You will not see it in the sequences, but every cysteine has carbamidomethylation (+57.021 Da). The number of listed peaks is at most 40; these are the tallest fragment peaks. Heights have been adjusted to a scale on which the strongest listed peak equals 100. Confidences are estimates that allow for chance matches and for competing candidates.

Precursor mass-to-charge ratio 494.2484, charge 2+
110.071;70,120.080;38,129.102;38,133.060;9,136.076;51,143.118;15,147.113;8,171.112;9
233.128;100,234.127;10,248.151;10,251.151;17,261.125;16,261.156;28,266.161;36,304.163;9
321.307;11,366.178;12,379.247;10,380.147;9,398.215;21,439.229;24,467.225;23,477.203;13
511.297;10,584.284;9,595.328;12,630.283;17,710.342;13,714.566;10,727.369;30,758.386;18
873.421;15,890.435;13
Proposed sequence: PYTDLHKN
P(correct): 0.99
Mods: none
Theoretical neutral mass: 986.4821 Da
Error: +0.1 ppm
Explained intensity: 68%
Backbone bonds with an ion: 6 of 7
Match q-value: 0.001
Organism: Cupriavidus metallidurans
Peaks accounted for: 133.060 (y1 +N), 261.156 (y2 +K), 398.215 (y3 +H), 511.297 (y4 +L), 727.369 (y6 +TD), 890.435 (y7 +Y), 261.125 (b2 +PY), 477.203 (b4 +TD), 710.342 (y6-NH3), 873.421 (y7-NH3), 233.128 (a2), 251.151 (internal LH), 266.161 (internal HK), 366.178 (internal DLH), 379.247 (internal LHK), 380.147 (internal YTD), 467.225 (internal TDLH), 110.071 (imm H), 136.076 (imm Y)

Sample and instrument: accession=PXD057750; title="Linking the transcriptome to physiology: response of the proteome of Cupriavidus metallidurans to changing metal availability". The sample material stems from Cupriavidus metallidurans CH34. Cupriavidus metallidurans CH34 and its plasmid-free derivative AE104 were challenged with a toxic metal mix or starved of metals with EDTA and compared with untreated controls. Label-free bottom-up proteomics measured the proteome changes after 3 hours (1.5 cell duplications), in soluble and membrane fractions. Recorded for this sample: medium: Tris-buffered mineral salt medium with sodium gluconate. The peptides come from proteins digested with trypsin. Instrument: Orbitrap Exploris 480, HCD.